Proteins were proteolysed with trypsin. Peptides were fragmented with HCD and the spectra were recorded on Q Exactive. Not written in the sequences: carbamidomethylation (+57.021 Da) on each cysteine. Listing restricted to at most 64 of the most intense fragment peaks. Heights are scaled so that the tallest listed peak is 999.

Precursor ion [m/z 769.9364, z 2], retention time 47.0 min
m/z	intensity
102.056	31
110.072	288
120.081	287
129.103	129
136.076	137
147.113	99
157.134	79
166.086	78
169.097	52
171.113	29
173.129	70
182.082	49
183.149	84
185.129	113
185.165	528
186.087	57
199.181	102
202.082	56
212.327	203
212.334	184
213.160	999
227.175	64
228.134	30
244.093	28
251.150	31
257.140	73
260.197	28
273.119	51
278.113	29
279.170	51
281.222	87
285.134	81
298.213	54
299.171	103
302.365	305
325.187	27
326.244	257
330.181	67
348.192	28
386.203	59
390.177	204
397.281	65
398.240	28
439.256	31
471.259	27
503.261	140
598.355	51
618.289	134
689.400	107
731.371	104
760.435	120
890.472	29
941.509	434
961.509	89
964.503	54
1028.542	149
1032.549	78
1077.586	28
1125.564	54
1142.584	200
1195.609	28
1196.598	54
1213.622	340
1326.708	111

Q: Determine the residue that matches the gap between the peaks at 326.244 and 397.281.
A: Observed difference: 71.037. Matching residue: alanine (A). Residue mass: 71.037.

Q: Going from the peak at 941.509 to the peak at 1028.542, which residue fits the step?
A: The gap equals 87.033 and corresponds to serine (S), which has a residue mass of 87.032.

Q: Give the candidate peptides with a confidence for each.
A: VLIANSPILDLHAY
ID confidence: secure, 99%

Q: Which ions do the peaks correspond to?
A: 110.07: imm(H) | 136.08: imm(Y) | 157.13: internal IA-CO | 182.08: y1 | 185.13: internal IA | 185.17: a2 | 186.09: internal AN | 199.18: internal LI-CO | 202.08: internal NS | 213.16: b2 | 227.18: internal LI | 251.15: internal LH | 273.12: internal ANS | 298.21: internal LIA | 299.17: internal IAN | 326.24: b3 | 386.20: internal IANS | 390.18: y3 | 397.28: b4 | 439.26: internal PILD | 471.26: y8++ | 503.26: y4 | 598.36: b6 | 618.29: y5 | 689.40: internal PILDLH | 731.37: y6 | 941.51: y8 | 1028.54: y9 | 1125.56: y10-NH3 | 1142.58: y10 | 1195.61: y11-H2O | 1196.60: y11-NH3 | 1213.62: y11 | 1326.71: y12

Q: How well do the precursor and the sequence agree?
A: Theoretical m/z = 769.9325, thus error = +5.1 ppm.